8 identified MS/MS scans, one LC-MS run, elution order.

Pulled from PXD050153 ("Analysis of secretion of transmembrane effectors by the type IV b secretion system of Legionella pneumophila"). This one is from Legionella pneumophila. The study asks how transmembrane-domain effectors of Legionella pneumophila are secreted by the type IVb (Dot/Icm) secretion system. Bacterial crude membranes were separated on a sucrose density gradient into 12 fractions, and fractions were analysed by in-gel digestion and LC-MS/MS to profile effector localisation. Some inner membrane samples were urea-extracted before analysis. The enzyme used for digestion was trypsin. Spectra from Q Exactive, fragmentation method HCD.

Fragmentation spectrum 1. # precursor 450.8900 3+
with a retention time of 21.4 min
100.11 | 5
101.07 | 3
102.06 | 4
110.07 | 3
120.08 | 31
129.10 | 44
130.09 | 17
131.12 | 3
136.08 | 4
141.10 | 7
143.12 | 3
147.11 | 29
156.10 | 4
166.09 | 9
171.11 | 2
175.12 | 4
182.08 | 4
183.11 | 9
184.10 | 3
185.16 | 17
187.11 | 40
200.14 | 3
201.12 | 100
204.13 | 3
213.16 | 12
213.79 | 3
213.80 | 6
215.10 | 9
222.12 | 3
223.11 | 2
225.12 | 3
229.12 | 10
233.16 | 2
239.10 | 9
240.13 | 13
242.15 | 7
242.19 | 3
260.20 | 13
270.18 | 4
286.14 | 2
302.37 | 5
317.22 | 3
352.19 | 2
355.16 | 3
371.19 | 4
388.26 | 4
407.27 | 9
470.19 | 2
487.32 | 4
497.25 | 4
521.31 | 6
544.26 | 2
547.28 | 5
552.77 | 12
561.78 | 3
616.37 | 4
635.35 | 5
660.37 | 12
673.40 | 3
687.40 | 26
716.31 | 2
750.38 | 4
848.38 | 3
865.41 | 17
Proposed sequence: DLEKDDNNFLK, high, 99%
Formula: C58H91N15O22
Theoretical neutral mass: 1349.6463 Da
Cleavages seen: 9 of 10
Assignments:
- a2, 201.12
- y1-H2O, 129.10
- imm(F), 120.08
- y1, 147.11
- y7, 865.41
- y1-NH3, 130.09
- y2, 260.20
- y9-H2O++, 552.77
- b2, 229.12
- y3, 407.27
- y4, 521.31
- y5, 635.35
- y6, 750.38
- y8++, 497.25
- imm(E), 102.06
- y7-NH3, 848.38
- y9++, 561.78
- y3++, 204.13
- y2-H2O, 242.19
- b6, 716.31

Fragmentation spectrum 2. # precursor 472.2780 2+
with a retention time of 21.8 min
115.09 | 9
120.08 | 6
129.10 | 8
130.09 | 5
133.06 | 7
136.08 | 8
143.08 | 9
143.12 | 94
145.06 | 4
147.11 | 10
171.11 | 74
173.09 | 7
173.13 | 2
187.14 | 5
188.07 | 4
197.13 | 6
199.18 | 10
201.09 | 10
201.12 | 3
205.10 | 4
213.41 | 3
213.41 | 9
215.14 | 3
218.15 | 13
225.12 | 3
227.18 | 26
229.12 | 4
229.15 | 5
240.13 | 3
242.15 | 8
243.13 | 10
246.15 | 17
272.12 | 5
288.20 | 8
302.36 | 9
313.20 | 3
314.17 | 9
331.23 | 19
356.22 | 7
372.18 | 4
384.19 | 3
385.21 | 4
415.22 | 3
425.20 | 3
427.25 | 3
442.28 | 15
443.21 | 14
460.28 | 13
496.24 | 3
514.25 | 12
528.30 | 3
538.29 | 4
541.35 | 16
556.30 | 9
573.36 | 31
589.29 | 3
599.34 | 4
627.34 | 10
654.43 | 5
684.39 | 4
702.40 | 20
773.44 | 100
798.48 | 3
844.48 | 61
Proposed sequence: VAAELELAK, high, 99%
Formula: C42H74N10O14
Theoretical neutral mass: 942.5386 Da
Cleavages seen: 8 of 8
Assignments:
- y7, 773.44
- a2, 143.12
- b2, 171.11
- y8, 844.48
- y5, 573.36
- y6, 702.40
- y3, 331.23
- AELE internal, 443.21
- y2, 218.15
- y4, 460.28
- y1, 147.11
- EL internal, 243.13
- AE internal, 201.09
- AA-CO internal, 115.09
- AA internal, 143.08
- AEL internal, 314.17
- b3, 242.15
- y1-H2O, 129.10
- AE-CO internal, 173.09
- LEL internal, 356.22
- y1-NH3, 130.09
- AAE internal, 272.12
- ELE internal, 372.18
- AAEL internal, 385.21
- y6-H2O, 684.39
- EL-CO internal, 215.14
- LELA internal, 427.25
- y2-NH3, 201.12
- EL-H2O internal, 225.12

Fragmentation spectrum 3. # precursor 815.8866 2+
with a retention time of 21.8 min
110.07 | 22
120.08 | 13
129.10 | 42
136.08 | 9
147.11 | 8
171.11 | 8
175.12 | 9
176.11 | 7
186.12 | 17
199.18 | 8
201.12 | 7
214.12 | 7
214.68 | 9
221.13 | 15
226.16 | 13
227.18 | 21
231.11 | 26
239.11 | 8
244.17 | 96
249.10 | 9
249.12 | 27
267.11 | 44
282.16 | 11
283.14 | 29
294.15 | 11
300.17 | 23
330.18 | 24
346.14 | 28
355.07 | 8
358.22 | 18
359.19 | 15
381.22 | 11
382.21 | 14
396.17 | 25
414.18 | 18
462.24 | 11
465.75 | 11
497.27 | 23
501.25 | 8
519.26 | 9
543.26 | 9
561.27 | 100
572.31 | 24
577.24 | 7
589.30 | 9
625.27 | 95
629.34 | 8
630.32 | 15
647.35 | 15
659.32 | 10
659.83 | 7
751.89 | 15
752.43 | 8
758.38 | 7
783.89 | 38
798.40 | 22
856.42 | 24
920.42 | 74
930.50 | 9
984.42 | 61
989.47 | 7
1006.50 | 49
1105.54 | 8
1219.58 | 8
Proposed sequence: FTVNGKPFDPSM[Oxidation]M[Oxidation]K, high, 99%
Formula: C72H111N17O22S2
Theoretical neutral mass: 1629.7531 Da
Cleavages seen: 7 of 13
Assignments:
- y5-CH4SO, 561.27
- y5, 625.27
- y8-CH4SO, 920.42
- y8, 984.42
- b9, 1006.50
- y1-H2O, 129.10
- prec-CH4SO++, 783.89
- b2, 249.12
- b2-H2O, 231.11
- b3-H2O, 330.18
- NGK internal, 300.17
- b6-NH3, 630.32
- a2, 221.13
- b6, 647.35
- imm(F), 120.08
- y2, 294.15
- b4, 462.24
- b5, 519.26
- y1, 147.11
- y10-CH4SO, 1105.54
- y11-CH4SO, 1219.58
- b6-H2O, 629.34
- b5-H2O, 501.25
- b9-NH3, 989.47

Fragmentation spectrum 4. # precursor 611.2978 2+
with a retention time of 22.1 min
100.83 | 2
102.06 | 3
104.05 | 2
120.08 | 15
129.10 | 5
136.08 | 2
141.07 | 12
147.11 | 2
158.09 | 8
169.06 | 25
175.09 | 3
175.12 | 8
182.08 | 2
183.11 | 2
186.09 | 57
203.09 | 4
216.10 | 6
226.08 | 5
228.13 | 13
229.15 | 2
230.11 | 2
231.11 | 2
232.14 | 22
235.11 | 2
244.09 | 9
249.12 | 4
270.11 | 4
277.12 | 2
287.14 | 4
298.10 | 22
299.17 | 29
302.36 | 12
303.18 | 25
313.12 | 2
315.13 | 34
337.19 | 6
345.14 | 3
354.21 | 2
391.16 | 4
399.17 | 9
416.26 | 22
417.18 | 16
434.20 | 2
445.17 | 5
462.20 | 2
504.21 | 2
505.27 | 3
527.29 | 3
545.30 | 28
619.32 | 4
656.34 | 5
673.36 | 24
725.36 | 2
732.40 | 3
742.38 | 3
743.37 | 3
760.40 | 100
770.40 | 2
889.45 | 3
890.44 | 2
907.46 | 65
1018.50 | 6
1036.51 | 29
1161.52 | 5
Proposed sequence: ANEFSQELAGR, high, 99%
Formula: C51H80N16O19
Theoretical neutral mass: 1220.5786 Da
Cleavages seen: 9 of 10
Assignments:
- y7, 760.40
- y8, 907.46
- b2, 186.09
- b3, 315.13
- y9, 1036.51
- y5, 545.30
- y3, 303.18
- b2-NH3, 169.06
- y6, 673.36
- b3-NH3, 298.10
- y2, 232.14
- y4, 416.26
- imm(F), 120.08
- NE internal, 244.09
- a2, 158.09
- y1, 175.12
- SQ internal, 216.10
- y6++, 337.19
- y9-H2O, 1018.50
- y6-NH3, 656.34
- b4-NH3, 445.17
- NE-H2O internal, 226.08
- EF-CO internal, 249.12
- a3, 287.14
- NEF internal, 391.16
- imm(E), 102.06
- y7-NH3, 743.37
- SQE internal, 345.14
- y7-H2O, 742.38
- y8-H2O, 889.45
- y5-H2O, 527.29
- EF internal, 277.12
- b4, 462.20
- FS internal, 235.11
- a4, 434.20
- y8-NH3, 890.44

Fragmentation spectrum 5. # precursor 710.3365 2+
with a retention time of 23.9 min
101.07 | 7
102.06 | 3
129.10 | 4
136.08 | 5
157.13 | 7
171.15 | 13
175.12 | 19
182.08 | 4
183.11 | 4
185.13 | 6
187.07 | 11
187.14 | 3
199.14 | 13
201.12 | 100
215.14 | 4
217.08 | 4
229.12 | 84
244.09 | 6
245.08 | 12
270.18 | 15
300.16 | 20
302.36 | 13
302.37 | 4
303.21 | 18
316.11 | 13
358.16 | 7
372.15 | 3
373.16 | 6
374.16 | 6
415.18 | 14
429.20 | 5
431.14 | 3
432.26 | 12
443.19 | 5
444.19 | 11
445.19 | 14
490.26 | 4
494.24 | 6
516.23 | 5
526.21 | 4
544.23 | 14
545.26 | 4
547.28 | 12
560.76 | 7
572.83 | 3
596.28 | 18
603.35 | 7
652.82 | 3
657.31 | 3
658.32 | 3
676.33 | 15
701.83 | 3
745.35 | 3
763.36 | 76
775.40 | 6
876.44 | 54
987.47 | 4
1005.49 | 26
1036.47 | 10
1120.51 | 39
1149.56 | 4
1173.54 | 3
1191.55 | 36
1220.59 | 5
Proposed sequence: DLADELSEDEKR, high, 99%
Formula: C57H94N16O26
Theoretical neutral mass: 1418.6525 Da
Cleavages seen: 11 of 11
Assignments:
- a2, 201.12
- b2, 229.12
- y6, 763.36
- y7, 876.44
- y9, 1120.51
- y10, 1191.55
- y8, 1005.49
- b3, 300.16
- y1, 175.12
- y10++, 596.28
- y2, 303.21
- y5, 676.33
- b4, 415.18
- b5, 544.23
- DELS internal, 445.19
- ADE internal, 316.11
- y4, 547.28
- y3, 432.26
- DE internal, 245.08
- AD internal, 187.07
- DEL internal, 358.16
- y9++, 560.76
- LA-CO internal, 157.13
- y8-H2O++, 494.24
- LA internal, 185.13
- a5, 516.23
- LADE internal, 429.20
- y8-H2O, 987.47
- b5-H2O, 526.21
- SE internal, 217.08
- y6-H2O, 745.35
- y10-H2O, 1173.54
- y11++, 652.82
- y5-H2O, 658.32
- prec-NH3++, 701.83
- b6, 657.31
- imm(E), 102.06

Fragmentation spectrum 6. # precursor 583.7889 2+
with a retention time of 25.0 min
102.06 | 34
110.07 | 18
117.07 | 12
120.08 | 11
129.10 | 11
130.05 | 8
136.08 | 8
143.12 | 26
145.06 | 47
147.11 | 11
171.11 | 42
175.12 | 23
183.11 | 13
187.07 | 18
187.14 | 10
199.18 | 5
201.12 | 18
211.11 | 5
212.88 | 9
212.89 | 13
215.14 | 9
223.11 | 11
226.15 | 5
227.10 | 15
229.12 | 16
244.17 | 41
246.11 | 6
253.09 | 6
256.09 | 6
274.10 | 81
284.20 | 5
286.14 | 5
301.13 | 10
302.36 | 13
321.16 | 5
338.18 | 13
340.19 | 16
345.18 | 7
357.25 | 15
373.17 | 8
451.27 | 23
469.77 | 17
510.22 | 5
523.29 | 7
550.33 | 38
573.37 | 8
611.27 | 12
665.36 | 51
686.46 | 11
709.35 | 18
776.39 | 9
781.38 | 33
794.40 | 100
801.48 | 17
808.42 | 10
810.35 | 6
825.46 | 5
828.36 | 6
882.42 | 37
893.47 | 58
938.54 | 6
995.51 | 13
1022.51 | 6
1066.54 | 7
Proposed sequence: SGEVEDVLYR, high, 99%
Formula: C50H79N13O19
Theoretical neutral mass: 1165.5615 Da
Cleavages seen: 8 of 9
Assignments:
- y6, 794.40
- b3, 274.10
- y7, 893.47
- y5, 665.36
- b2, 145.06
- y4, 550.33
- imm(E), 102.06
- y1, 175.12
- y3, 451.27
- EV-CO internal, 201.12
- GE internal, 187.07
- EV internal, 229.12
- y2, 338.18
- a2, 117.07
- y6-H2O, 776.39
- b4, 373.17
- imm(Y), 136.08
- a4, 345.18
- b3-H2O, 256.09
- a3, 246.11
- y8, 1022.51
- y2-NH3, 321.16
- GEV internal, 286.14
- EV-H2O internal, 211.11

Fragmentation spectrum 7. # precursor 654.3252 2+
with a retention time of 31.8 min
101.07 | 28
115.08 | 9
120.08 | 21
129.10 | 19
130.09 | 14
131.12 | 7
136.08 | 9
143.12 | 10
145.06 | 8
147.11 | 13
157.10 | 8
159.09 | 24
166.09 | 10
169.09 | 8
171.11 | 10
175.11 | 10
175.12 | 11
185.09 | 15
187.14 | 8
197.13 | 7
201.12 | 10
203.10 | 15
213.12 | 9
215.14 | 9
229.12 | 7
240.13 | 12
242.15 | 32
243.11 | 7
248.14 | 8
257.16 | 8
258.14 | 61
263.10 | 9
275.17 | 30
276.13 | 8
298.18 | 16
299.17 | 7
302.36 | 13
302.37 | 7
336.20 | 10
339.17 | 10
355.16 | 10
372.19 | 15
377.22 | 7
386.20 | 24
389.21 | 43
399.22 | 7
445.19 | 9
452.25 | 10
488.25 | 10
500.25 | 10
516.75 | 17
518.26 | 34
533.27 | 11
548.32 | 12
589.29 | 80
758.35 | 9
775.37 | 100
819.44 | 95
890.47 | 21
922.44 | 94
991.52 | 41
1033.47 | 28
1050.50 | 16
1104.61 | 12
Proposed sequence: SGLQFWAENQK, high, 99%
Formula: C59H86N16O18
Theoretical neutral mass: 1306.6306 Da
Cleavages seen: 9 of 10
Assignments:
- y6, 775.37
- y7, 922.44
- y5, 589.29
- b3, 258.14
- y3, 389.21
- y4, 518.26
- LQ internal, 242.15
- y2, 275.17
- b9, 1033.47
- imm(Q), 101.07
- b4, 386.20
- imm(W), 159.09
- imm(F), 120.08
- y1-H2O, 129.10
- y8-H2O++, 516.75
- y8, 1050.50
- y3-NH3, 372.19
- y1-NH3, 130.09
- y1, 147.11
- b3-H2O, 240.13
- b5, 533.27
- GL-CO internal, 143.12
- GL internal, 171.11
- y4-H2O, 500.25
- y6-NH3, 758.35
- QF internal, 276.13
- b2, 145.06
- y2-H2O, 257.16
- QF-CO internal, 248.14
- GLQ internal, 299.17
- NQ internal, 243.11

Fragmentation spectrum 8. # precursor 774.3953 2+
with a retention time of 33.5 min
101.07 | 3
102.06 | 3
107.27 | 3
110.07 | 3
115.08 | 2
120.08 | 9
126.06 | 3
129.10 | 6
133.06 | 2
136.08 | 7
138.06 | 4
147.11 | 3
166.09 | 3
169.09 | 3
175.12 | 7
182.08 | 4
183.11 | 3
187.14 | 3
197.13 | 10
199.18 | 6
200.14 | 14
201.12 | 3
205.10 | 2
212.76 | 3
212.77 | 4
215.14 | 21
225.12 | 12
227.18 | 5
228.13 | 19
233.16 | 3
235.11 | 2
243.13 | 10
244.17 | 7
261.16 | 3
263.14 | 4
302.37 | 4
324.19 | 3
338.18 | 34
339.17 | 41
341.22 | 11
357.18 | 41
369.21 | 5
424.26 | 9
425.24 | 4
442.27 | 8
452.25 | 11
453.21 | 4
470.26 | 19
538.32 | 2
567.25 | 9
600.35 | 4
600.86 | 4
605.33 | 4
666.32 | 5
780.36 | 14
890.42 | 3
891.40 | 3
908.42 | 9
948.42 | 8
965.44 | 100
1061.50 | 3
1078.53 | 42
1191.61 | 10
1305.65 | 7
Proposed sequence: EINLLGQNVNDYR, high, 99%
Formula: C66H106N20O23
Theoretical neutral mass: 1546.7740 Da
Cleavages seen: 11 of 12
Assignments:
- y8, 965.44
- y9, 1078.53
- b3-H2O, 339.17
- b3, 357.18
- y2, 338.18
- a2, 215.14
- b4, 470.26
- IN internal, 228.13
- y6, 780.36
- IN-CO internal, 200.14
- b2-H2O, 225.12
- INL internal, 341.22
- b4-H2O, 452.25
- b2, 243.13
- y10, 1191.61
- y4, 567.25
- y7, 908.42
- a4, 442.27
- y8-NH3, 948.42
- y11, 1305.65
- imm(Y), 136.08
- y1, 175.12
- LL-CO internal, 199.18
- y5, 666.32
- LL internal, 227.18
- y3, 453.21
- imm(Q), 101.07
- y7-NH3, 891.40
- y7-H2O, 890.42
- a1, 102.06
- y9-NH3, 1061.50